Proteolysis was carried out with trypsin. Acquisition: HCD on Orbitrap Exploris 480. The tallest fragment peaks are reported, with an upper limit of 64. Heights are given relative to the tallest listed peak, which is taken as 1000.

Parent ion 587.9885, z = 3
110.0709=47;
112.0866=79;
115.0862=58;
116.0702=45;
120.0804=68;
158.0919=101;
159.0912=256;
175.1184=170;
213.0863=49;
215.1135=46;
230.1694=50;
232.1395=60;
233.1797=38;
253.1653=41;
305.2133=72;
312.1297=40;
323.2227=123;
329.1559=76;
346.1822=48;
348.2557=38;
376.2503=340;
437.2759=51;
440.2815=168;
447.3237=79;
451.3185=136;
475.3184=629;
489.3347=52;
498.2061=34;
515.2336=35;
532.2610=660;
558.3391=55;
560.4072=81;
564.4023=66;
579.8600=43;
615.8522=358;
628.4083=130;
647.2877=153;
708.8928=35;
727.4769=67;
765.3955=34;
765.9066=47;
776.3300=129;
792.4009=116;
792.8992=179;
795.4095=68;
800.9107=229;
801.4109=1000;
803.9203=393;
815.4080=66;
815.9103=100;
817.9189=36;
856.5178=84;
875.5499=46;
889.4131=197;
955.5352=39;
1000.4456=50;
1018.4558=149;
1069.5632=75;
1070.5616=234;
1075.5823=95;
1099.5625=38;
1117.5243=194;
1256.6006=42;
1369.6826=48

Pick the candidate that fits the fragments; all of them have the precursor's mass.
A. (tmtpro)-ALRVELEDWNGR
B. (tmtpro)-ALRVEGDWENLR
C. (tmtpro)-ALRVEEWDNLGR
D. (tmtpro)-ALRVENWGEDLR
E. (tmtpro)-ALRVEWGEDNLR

(tmtpro)-ALRVELEDWNGR, candidate A.

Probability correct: 0.99
Fragment assignments:
mz,ion
532.26,y4
615.85,b8(2+)
376.25,b1
159.09,imm W
889.41,y7
1117.52,y9
175.12,y1
647.29,y5
1018.46,y8
628.41,b3-NH3
776.33,y6
323.22,b3(2+)
158.09,y1-NH3
856.52,b5-NH3
112.09,imm R-NH3
329.16,y3-NH3
305.21,whole tag
727.48,b4-NH3
232.14,y2
558.34,b7(2+)
489.33,b2
437.28,b5(2+)
1000.45,y8-H2O
1369.68,y11-NH3
346.18,y3
765.91,b10(2+)
215.11,y2-NH3
1256.60,y10-NH3
348.26,a1
515.23,y4-NH3
708.89,b9(2+)